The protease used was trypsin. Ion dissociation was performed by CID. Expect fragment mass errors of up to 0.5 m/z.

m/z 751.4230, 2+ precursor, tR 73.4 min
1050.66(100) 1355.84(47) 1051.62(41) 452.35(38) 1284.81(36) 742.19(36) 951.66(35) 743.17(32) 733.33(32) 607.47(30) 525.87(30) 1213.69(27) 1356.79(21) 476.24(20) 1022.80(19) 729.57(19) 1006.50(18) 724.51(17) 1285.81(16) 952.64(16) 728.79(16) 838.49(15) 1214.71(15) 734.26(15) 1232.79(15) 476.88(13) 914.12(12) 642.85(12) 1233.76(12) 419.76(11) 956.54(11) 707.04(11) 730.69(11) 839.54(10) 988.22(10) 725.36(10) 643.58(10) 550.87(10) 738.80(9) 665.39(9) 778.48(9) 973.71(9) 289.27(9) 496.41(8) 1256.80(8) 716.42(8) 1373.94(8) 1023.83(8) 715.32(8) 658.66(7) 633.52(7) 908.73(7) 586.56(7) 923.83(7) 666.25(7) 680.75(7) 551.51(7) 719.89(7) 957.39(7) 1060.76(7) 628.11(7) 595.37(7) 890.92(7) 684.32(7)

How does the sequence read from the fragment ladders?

The neutral mass of the precursor (m/z 751.4230, 2+) is 1500.831 Da.

From the C-terminus, the y series, with water plus one proton (19.018) as its origin:
y ion 289.27: +270.25 = a gap that fits N + R (order open)
y ion 452.35: +163.08 = Y
y ion 551.51: +99.16 = V
y ion 778.48: +226.97 = a gap that fits A + R, or K/Q + V, or L/I + N (order open)
y ion 1006.50: +228.02 = a gap that fits D + L/I, or E + V, or M + P, or N + N (order open)
y ion 1232.79: +226.29 = a gap that fits E + P, or L/I + L/I (order open)
From the last y ion to the whole peptide (MH+): 269.05 = a gap that fits L/I + R (order open)

Starting from a proton (1.007), the b series reads from the N-terminus:
b ion 496.41: +495.40 = an open gap
b ion 595.37: +98.96 = V
b ion 724.51: +129.14 = E
b ion 838.49: +113.98 = N
b ion 951.66: +113.17 = L/I
b ion 1050.66: +99.00 = V
b ion 1213.69: +163.03 = Y
b ion 1284.81: +71.12 = A
b ion 1355.84: +71.03 = A
From: last b ion; to: whole peptide (MH+ - H2O); difference: 127.99 = K/Q

Reading, N- to C-terminus: <gap 269.05><gap 226.29>VENLVYAA(K/Q) (unresolved stretches are given as masses). L stands for leucine or isoleucine, which have the same mass.

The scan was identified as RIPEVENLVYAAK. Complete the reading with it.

Gap 269.05 -> RI (269.185)
Gap 226.29 -> PE (226.095)
Peptide mass: 1500.830 Da (calculated).

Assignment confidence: 0.99
Peak labels: 289.27 (y_3) | 452.35 (y_4) | 496.41 (b_4) | 525.87 (b_9^2+) | 551.51 (y_5) | 595.37 (b_5) | 607.47 (b_10^2+) | 724.51 (b_6) | 725.36 (b_6 isotope) | 742.19 (precursor-18^2+) | 778.48 (y_7) | 838.49 (b_7) | 839.54 (b_7 isotope) | 951.66 (b_8) | 952.64 (b_8 isotope) | 1006.50 (y_9) | 1050.66 (b_9) | 1051.62 (b_9 isotope) | 1213.69 (b_10) | 1232.79 (y_11) | 1233.76 (y_11 isotope) | 1256.80 (a_11) | 1284.81 (b_11) | 1285.81 (b_11 isotope) | 1355.84 (b_12) | 1356.79 (b_12 isotope)